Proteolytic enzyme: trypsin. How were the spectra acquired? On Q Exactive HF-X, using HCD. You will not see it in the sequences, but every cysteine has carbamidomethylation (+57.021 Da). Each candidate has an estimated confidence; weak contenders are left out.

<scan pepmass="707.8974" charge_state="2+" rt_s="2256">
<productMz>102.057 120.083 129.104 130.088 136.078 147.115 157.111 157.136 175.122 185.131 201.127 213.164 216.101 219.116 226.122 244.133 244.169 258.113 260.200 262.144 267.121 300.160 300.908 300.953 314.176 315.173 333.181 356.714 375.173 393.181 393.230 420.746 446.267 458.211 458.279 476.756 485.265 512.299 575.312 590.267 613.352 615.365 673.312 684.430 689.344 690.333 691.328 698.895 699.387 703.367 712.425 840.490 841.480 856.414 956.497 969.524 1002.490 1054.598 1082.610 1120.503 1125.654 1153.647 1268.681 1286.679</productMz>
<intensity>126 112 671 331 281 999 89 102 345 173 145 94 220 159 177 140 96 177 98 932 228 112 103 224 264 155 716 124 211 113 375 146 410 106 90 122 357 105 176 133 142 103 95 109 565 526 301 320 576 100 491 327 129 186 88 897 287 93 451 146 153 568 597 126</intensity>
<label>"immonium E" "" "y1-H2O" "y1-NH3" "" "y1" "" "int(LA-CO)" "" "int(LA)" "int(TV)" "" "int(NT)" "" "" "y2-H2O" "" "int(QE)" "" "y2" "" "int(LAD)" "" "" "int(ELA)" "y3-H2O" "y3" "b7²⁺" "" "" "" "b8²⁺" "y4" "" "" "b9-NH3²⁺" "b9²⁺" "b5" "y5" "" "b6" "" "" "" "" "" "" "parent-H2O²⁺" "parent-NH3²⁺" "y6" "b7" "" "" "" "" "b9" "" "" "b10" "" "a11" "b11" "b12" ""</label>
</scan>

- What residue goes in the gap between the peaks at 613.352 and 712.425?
  The two peaks differ by 99.073; this matches valine (V), residue mass 99.068.

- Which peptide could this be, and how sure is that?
  RAGINTVQELADK (99%)

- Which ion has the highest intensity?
  The peak at m/z 147.115 is y1: the last residue (K), charge 1+.

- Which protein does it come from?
  DNA-directed RNA polymerase subunit alpha (rpoA, A0A1D2KUK9, Brochothrix thermosphacta), residues 268 to 280.

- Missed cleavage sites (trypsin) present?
  Total missed: 1 (after R1).